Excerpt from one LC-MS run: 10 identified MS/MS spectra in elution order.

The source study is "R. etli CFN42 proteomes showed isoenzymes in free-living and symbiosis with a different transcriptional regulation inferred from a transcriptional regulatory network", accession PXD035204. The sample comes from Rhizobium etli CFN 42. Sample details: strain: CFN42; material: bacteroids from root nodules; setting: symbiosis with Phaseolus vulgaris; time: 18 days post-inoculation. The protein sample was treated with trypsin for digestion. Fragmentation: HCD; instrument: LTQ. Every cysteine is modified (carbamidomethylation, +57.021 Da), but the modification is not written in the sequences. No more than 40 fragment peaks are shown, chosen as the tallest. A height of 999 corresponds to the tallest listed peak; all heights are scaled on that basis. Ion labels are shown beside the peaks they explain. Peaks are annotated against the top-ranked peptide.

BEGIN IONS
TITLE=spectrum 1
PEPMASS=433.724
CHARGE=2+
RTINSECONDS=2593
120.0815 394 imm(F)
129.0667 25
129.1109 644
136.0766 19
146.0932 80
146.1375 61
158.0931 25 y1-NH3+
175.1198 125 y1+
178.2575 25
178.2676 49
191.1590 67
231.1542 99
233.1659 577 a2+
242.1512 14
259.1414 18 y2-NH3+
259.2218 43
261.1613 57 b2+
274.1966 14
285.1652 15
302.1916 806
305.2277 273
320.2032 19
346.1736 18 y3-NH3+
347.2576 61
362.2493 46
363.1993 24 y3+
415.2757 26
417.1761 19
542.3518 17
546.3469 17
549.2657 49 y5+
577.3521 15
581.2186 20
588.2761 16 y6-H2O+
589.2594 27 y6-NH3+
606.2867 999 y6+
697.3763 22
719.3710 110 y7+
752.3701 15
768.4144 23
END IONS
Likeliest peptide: FIGDASTR
Estimated confidence: 0.99
Formula: C37H59N11O13 | Matched intensity: 49% | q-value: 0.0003 | From protein: Poly(A) polymerase protein (papS, Q2K5S0) | Residues: 112-119 | Protein's organism: Rhizobium etli

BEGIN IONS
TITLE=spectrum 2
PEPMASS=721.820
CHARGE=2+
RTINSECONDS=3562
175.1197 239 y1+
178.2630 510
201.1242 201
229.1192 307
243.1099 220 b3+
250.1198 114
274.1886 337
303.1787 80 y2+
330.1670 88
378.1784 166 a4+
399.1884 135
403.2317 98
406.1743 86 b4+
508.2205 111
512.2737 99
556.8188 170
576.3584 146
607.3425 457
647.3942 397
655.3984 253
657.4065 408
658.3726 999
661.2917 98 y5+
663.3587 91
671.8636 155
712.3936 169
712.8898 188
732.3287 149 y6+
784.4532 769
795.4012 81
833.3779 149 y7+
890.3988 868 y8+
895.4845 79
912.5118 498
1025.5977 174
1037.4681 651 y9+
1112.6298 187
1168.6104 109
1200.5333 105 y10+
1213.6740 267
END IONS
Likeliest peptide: GANYFGTANDEQR
Estimated confidence: 0.99
Formula: C60H87N19O23 | Matched intensity: 27% | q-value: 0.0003 | From protein: Beta-D-glucoside glucohydrolase (bglSf, Q2JYH3) | Residues: 476-488 | Protein's organism: Rhizobium etli

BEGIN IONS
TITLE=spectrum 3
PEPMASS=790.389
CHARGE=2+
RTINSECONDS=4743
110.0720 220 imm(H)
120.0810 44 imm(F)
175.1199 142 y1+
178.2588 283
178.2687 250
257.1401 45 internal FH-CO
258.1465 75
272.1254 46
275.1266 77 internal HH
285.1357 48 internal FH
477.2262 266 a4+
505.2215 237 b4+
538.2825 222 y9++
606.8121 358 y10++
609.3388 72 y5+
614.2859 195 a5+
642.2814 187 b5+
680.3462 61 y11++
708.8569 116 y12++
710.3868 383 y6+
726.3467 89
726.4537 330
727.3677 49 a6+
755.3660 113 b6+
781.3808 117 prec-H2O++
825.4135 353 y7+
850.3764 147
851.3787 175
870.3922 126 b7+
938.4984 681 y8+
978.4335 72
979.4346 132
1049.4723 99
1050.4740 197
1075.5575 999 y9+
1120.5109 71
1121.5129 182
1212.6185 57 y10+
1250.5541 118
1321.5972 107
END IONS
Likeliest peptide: YGFHHLDTGLTYR
Estimated confidence: 0.99
Formula: C73H102N20O20 | Matched intensity: 69% | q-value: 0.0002 | From protein: Cytidylate kinase (cmk, Q2KE12) | Residues: 72-84 | Protein's organism: Rhizobium etli
Apparently also in the isolation window: SAVAEAAQGMEGEATR, charge 2, m/z 789.37; its peaks: 258.1465 = b3+; 850.3764 = y8+; 978.4335 = y9+; 1049.4723 = y10+; 1120.5109 = y11+

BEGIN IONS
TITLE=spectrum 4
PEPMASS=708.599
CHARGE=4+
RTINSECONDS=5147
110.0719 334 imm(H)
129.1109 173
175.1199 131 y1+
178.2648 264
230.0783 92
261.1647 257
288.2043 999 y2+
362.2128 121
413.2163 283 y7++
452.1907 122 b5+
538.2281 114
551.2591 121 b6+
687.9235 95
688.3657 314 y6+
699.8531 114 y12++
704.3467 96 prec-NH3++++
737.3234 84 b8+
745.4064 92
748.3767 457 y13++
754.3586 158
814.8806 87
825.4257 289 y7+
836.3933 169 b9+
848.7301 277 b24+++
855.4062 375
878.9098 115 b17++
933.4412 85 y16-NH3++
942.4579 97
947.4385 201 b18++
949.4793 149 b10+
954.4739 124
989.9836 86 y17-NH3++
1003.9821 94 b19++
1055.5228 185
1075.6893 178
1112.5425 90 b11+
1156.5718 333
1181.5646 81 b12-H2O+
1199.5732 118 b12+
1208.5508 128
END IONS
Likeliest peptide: AGADHVDAVLYSHPHADHIHGIDDLR
Estimated confidence: 0.99
Formula: C123H183N39O39 | Matched intensity: 63% | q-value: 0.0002 | From protein: Probable metal-dependent hydrolase protein (RHE_CH02155, Q2K898) | Residues: 71-96 | Protein's organism: Rhizobium etli

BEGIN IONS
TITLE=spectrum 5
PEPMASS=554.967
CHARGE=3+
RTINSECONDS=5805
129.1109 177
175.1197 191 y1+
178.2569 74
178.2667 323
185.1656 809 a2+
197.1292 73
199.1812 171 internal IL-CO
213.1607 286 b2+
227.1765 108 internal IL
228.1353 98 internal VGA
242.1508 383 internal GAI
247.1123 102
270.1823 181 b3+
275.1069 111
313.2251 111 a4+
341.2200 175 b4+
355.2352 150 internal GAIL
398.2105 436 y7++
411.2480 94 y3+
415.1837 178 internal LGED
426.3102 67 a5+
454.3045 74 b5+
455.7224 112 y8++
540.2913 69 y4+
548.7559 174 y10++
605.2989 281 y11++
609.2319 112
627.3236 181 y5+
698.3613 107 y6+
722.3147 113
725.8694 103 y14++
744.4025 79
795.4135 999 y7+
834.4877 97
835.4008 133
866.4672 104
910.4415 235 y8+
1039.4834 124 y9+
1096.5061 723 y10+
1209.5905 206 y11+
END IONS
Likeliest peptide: LVGAILGEDPASEHVR
Estimated confidence: 0.99
Formula: C72H119N21O24 | Matched intensity: 82% | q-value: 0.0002 | From protein: Probable transcriptional regulator protein, TetR family (RHE_CH03249, Q2K573) | Residues: 163-178 | Protein's organism: Rhizobium etli

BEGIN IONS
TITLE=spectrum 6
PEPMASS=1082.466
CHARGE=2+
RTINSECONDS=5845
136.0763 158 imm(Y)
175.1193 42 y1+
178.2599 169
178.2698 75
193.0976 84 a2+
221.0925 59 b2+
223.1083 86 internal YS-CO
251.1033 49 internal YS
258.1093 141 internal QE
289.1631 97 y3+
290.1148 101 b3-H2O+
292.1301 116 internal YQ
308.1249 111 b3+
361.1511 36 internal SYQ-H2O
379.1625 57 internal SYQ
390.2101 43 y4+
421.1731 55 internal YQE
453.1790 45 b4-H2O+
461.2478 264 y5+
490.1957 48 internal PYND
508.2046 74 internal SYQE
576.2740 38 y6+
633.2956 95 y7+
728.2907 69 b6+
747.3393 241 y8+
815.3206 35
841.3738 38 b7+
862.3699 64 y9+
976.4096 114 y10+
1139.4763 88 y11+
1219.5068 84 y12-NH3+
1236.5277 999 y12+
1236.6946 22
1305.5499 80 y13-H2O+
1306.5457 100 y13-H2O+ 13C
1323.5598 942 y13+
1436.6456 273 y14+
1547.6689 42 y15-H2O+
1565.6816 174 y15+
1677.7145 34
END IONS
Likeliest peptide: GYSYQEISPYNDNGDATGGR
Estimated confidence: 0.99
Formula: C91H130N26O36 | Matched intensity: 94% | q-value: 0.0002 | From protein: Outer membrane protein, protective antigen (RHE_CH03848, Q2K3J1) | Residues: 521-540 | Protein's organism: Rhizobium etli

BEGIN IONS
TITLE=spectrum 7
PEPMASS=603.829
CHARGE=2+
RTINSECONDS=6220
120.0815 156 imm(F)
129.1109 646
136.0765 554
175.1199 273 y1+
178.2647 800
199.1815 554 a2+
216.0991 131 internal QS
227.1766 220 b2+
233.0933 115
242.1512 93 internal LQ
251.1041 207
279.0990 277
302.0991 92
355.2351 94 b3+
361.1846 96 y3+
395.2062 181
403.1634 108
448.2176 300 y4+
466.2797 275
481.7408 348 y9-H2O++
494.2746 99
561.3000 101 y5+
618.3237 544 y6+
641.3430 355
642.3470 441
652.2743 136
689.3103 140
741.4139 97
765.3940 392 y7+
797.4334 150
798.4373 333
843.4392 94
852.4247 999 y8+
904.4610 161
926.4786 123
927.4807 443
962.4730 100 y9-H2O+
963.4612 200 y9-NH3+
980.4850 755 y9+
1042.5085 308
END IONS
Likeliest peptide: LLQSFGLSGER
Estimated confidence: 0.99
Formula: C53H87N15O17 | Matched intensity: 47% | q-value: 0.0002 | From protein: Cobyric acid synthase (cobQ, Q2K7B5) | Residues: 442-452 | Protein's organism: Rhizobium etli

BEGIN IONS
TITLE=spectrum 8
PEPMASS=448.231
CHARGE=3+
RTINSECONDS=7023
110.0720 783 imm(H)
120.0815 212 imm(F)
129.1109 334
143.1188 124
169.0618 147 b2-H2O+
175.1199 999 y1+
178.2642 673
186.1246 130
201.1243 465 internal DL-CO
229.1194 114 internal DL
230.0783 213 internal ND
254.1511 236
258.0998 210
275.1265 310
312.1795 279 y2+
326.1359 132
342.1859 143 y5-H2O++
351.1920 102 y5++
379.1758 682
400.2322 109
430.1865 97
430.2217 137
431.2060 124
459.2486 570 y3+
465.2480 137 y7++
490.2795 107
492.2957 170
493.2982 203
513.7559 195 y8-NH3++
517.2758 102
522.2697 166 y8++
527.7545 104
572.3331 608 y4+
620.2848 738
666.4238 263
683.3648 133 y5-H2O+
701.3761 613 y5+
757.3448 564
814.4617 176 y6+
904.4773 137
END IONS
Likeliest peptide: EGINDLELFHR
Estimated confidence: 0.99
Formula: C59H91N17O19 | Matched intensity: 52% | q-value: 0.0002 | From protein: Probable oxidoreductase protein (RHE_PE00367, Q2K106) | Residues: 218-228 | Protein's organism: Rhizobium etli

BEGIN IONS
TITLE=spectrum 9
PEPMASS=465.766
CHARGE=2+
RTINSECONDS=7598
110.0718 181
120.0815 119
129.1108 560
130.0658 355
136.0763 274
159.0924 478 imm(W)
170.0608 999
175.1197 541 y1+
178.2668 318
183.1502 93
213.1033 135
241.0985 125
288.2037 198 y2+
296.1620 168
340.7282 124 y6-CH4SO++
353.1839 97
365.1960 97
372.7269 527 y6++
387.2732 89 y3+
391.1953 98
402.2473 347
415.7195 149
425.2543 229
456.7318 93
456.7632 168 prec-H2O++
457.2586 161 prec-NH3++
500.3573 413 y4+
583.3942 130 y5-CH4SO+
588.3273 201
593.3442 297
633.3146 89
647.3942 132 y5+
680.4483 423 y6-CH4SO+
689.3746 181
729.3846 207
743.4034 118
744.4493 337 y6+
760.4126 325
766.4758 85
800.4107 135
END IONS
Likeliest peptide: WPM[+15.9949]IVLR
Estimated confidence: 0.99
Formula: C44H71N11O9S | Matched intensity: 38% | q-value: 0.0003 | From protein: Probable phosphoketolase (RHE_CH03442, Q2K4N7) | Residues: 283-289 | Protein's organism: Rhizobium etli

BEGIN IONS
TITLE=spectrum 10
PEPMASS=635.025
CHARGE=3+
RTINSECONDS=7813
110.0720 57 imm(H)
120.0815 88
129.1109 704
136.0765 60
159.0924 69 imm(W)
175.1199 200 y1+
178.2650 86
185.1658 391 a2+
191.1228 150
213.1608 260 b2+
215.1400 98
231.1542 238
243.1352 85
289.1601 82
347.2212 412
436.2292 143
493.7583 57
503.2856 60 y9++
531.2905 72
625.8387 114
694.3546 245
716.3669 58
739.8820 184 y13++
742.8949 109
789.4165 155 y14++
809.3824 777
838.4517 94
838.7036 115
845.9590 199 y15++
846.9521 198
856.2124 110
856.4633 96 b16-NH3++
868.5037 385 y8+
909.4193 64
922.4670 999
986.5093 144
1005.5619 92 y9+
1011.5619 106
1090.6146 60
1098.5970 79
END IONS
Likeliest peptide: LVIVTDAWHPQVNGVVR
Estimated confidence: 0.90
Formula: C87H139N25O23 | Matched intensity: 28% | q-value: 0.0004 | From protein: Probable glycosyltransferase protein (RHE_CH03105, Q2K5L5) | Residues: 27-43 | Protein's organism: Rhizobium etli
Apparently also in the isolation window: VIAWLSHSPVVLQNADR, charge 3, m/z 635.68; its peaks: 716.3669 = y6+; 1011.5619 = y9+; 1090.6146 = b10+; 1098.5970 = y10+